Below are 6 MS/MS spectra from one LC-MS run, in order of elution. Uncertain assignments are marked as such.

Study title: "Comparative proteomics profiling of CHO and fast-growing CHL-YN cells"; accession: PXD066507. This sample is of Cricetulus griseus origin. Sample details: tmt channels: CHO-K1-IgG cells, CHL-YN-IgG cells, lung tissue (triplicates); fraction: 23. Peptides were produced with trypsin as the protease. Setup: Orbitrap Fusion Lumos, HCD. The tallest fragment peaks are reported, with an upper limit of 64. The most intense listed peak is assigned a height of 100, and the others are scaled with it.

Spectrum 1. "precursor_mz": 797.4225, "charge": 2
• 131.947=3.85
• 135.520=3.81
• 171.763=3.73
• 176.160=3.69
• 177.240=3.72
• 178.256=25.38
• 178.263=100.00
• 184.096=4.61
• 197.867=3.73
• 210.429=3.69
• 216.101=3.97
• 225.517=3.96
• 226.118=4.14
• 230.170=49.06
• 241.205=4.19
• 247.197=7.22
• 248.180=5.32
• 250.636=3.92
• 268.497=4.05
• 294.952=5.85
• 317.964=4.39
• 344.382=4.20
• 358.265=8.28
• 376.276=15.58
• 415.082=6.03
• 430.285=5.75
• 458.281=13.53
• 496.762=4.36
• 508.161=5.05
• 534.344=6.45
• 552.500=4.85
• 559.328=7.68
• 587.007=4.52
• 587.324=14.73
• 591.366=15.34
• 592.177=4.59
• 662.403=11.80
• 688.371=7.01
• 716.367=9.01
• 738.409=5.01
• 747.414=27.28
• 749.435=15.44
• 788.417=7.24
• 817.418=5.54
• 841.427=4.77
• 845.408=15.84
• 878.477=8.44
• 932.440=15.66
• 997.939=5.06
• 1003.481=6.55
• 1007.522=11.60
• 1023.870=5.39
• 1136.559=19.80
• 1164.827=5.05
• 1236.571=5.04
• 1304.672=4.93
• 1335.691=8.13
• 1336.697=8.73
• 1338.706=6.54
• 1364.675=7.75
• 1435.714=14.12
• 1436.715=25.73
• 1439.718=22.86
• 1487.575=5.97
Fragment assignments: 230.17 -> cleaved tag | 358.27 -> y1-18 | 376.28 -> y1 | 430.29 -> a1 | 458.28 -> b1 | 534.34 -> y3 | 559.33 -> a2 | 587.32 -> b2 | 591.37 -> y4 | 662.40 -> y5 | 688.37 -> a3 | 716.37 -> b3 | 749.44 -> y6 | 788.42 -> parent-18^2+ | 817.42 -> a4 | 845.41 -> b4 | 878.48 -> y7 | 932.44 -> b5 | 1003.48 -> b6 | 1007.52 -> y8 | 1136.56 -> y9
Rank 1: [TMT6plex]-K[Succinyl]EEESAGGTK[TMT6plex] [90%]
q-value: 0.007 | Residues whose order the peaks leave open: G8-T9

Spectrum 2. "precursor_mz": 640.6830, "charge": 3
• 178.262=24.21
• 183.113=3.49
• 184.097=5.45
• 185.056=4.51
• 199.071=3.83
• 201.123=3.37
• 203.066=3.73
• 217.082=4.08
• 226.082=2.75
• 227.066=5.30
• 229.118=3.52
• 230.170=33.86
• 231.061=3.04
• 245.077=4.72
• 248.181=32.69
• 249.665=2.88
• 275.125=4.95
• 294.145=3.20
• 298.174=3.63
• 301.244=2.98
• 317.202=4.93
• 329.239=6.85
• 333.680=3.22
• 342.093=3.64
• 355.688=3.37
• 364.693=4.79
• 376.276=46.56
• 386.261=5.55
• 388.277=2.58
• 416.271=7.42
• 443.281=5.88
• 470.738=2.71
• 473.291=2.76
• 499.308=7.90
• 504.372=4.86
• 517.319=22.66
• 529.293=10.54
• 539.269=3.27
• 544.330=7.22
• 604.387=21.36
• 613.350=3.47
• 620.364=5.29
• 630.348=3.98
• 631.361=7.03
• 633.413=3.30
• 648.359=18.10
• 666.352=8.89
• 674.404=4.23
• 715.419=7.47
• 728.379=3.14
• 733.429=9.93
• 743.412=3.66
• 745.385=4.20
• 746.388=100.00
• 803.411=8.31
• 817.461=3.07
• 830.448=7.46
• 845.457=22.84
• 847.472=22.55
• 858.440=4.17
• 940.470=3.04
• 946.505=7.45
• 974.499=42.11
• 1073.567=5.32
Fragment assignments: 185.06 -> int(SD-18) | 201.12 -> int(VE-28) | 203.07 -> int(SD) | 229.12 -> int(VE) | 230.17 -> cleaved tag | 301.24 -> a1 | 329.24 -> b1 | 376.28 -> y1 | 386.26 -> b2 | 443.28 -> b3 | 529.29 -> y6-18^2+ | 544.33 -> b4 | 604.39 -> y2 | 613.35 -> b5-18 | 631.36 -> b5 | 715.42 -> y3-18 | 728.38 -> b6-18 | 733.43 -> y3 | 746.39 -> b6 | 817.46 -> a7 | 830.45 -> y4-17 | 845.46 -> b7 | 847.47 -> y4 | 946.51 -> a8 | 974.50 -> b8 | 1073.57 -> b9
Rank 1: [TMT6plex]-VGGTSDVEVNEK[Succinyl]K[TMT6plex] [90%]
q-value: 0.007 | Residues whose order the peaks leave open: none

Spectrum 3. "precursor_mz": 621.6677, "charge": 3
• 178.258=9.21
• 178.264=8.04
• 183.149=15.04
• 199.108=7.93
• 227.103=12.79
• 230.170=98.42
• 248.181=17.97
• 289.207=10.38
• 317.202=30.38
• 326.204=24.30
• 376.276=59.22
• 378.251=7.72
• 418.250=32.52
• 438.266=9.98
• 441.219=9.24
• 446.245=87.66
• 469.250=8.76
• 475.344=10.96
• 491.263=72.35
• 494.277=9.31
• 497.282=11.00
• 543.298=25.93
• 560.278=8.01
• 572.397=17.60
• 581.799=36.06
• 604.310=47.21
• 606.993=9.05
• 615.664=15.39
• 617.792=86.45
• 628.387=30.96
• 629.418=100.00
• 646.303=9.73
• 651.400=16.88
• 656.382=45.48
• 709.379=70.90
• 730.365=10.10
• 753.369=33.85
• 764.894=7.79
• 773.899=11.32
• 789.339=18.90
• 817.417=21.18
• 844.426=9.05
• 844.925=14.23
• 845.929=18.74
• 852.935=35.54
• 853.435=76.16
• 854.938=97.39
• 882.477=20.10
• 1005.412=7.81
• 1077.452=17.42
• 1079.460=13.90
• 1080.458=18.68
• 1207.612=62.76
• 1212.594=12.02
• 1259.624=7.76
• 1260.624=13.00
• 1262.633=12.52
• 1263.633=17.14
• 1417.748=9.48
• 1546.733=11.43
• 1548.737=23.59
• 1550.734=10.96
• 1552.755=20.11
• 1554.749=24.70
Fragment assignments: none made
Rank 1: unassigned

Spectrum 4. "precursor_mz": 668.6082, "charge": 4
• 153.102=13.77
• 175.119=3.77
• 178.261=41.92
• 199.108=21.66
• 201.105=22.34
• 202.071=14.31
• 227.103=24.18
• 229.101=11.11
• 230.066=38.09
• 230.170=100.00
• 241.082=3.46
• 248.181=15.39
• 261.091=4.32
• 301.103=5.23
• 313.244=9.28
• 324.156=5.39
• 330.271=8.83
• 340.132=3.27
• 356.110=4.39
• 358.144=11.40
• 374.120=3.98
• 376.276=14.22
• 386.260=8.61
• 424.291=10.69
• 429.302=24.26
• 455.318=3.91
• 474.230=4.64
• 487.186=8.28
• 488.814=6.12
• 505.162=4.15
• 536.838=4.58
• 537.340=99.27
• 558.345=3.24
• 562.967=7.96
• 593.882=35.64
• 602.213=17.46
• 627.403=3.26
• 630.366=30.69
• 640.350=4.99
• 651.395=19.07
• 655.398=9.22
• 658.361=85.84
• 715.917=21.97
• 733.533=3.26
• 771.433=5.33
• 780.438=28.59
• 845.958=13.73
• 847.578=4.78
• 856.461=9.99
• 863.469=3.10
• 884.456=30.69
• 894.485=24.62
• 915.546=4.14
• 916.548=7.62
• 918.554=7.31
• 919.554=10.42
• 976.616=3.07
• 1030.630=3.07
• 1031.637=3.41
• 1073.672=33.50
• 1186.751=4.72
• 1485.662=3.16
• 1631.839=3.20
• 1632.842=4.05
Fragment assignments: 199.11 -> int(PE-28) | 201.11 -> int(PM-28) | 227.10 -> int(PE) | 229.10 -> int(PM) | 230.17 -> cleaved tag | 261.09 -> int(ME) | 324.16 -> int(PEP) | 340.13 -> int(EPM-18) | 356.11 -> int(EED-18) | 358.14 -> int(EPM) | 374.12 -> int(EED) | 376.28 -> y1 | 424.29 -> y3^2+ | 487.19 -> int(EPME) | 488.81 -> y4^2+ | 505.16 -> int(MEED) | 537.34 -> y5^2+ | 593.88 -> y6^2+ | 602.21 -> int(PMEED) | 630.37 -> a3 | 640.35 -> b3-18 | 651.40 -> y7^2+ | 658.36 -> b3 | 715.92 -> y8^2+ | 733.53 -> y2 | 771.43 -> y9-18^2+ | 780.44 -> y9^2+ | 845.96 -> y10^2+ | 847.58 -> y3 | 856.46 -> a5 | 884.46 -> b5 | 894.49 -> y11^2+ | 976.62 -> y4 | 1073.67 -> y5 | 1186.75 -> y6 | 1485.66 -> b10
Rank 1: [TMT6plex]-EAK[Succinyl]PEPMEEDLPENK[TMT6plex]K[TMT6plex] [90%]
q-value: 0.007 | Residues whose order the peaks leave open: E1-K3, P4-E5

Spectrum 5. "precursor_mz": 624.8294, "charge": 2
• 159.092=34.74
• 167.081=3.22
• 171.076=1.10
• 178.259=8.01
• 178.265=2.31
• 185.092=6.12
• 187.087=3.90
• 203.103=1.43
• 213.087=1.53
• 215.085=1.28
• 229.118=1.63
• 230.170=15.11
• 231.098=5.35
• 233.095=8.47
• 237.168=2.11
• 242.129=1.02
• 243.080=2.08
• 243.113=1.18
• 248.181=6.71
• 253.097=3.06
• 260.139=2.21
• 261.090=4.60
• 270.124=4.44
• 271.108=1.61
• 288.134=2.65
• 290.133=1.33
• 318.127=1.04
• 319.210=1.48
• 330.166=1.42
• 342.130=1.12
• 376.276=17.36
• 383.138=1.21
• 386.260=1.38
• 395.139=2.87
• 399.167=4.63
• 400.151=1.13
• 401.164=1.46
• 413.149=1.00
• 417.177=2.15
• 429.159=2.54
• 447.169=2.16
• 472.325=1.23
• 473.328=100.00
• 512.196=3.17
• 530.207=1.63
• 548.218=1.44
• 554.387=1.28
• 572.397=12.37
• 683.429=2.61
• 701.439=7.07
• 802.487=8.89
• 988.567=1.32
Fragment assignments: 159.09 -> immonium W | 203.10 -> int(TE-28) | 213.09 -> int(TE-18) | 229.12 -> int(EV) | 230.17 -> cleaved tag | 231.10 -> int(TE) | 233.10 -> a2 | 243.08 -> b2-18 | 260.14 -> int(WT-28) | 261.09 -> b2 | 270.12 -> int(WT-18) | 288.13 -> int(WT) | 290.13 -> int(MW-28) | 318.13 -> int(MW) | 330.17 -> int(TEV) | 376.28 -> y1 | 399.17 -> int(WTE-18) | 417.18 -> int(WTE) | 429.16 -> b3-18 | 447.17 -> b3 | 473.33 -> y2 | 530.21 -> b4-18 | 548.22 -> b4 | 554.39 -> y3-18 | 572.40 -> y3 | 683.43 -> y4-18 | 701.44 -> y4 | 802.49 -> y5 | 988.57 -> y6
Rank 1: EMWTEVPK[TMT6plex] [99%]
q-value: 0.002 | Residues whose order the peaks leave open: E1-M2

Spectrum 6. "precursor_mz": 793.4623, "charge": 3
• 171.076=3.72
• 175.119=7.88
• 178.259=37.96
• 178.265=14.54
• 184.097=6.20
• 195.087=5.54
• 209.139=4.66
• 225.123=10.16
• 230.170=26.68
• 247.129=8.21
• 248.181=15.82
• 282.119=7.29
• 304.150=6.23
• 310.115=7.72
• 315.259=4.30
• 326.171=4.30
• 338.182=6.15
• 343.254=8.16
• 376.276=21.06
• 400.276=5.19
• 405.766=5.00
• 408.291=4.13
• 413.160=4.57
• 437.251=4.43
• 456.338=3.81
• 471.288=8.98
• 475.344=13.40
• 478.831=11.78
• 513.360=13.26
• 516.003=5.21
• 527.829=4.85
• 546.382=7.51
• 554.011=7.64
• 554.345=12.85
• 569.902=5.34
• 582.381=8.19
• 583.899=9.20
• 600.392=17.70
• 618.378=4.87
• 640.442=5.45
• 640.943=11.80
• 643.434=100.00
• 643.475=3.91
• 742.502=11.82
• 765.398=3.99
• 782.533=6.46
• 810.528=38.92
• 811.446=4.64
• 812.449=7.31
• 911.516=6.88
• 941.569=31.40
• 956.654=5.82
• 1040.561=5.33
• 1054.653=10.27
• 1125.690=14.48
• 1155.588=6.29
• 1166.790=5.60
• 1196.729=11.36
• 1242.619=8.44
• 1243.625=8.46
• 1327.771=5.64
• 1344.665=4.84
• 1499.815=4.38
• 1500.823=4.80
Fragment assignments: 195.09 -> int(GH) | 230.17 -> cleaved tag | 310.12 -> int(N[Deamidated]GH) | 315.26 -> a1 | 343.25 -> b1 | 376.28 -> y1 | 400.28 -> b2 | 475.34 -> y2 | 513.36 -> b3 | 546.38 -> y3 | 582.38 -> b4-18 | 600.39 -> b4 | 643.43 -> y4 | 742.50 -> y5 | 782.53 -> a6 | 810.53 -> b6 | 941.57 -> b7 | 1054.65 -> b8 | 1125.69 -> b9 | 1196.73 -> b10 | 1327.77 -> b11 | 1499.82 -> b13 | 1500.82 -> b13 isotope
Rank 1: [TMT6plex]-LGISPLMLAAMN[Deamidated]GHVPAVK[TMT6plex] [95%]
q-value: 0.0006 | Residues whose order the peaks leave open: P5-L6, N12-G13